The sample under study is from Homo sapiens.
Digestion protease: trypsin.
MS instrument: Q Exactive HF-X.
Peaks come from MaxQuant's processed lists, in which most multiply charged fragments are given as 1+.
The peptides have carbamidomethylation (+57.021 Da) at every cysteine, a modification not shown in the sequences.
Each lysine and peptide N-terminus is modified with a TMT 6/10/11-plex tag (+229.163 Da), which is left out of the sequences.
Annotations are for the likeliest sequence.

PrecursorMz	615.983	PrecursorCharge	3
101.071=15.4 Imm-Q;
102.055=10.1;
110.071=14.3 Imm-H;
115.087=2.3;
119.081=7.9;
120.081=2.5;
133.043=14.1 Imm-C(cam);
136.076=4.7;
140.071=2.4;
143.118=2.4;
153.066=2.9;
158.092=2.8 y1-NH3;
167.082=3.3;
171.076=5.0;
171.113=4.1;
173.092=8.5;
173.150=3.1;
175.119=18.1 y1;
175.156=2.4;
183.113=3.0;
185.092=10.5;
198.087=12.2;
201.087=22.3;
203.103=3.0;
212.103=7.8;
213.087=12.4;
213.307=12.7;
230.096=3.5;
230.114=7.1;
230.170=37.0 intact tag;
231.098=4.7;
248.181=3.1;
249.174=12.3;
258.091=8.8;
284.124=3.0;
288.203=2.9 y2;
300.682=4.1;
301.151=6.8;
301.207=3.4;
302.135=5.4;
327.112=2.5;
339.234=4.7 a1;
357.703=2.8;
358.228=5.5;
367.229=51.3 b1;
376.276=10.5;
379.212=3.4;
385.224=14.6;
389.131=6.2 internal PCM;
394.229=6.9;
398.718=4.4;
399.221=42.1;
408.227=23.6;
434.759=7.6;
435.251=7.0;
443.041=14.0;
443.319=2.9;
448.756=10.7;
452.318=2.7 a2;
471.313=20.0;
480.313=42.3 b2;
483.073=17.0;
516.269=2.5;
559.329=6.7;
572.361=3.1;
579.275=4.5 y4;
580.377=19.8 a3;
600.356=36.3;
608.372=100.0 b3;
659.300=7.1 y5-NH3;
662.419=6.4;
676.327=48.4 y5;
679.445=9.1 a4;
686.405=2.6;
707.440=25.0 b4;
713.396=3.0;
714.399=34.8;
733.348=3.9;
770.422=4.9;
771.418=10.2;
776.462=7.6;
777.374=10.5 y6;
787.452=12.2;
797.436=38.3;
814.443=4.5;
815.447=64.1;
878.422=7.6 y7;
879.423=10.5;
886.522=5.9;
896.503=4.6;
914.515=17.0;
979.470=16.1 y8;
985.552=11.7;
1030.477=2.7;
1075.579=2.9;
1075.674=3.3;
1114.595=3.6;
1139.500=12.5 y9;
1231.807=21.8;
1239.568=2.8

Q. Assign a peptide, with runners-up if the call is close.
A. {"HIQVCTTTPCMLR": "99%"}

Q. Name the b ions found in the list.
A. b1, b2, b3 and b4.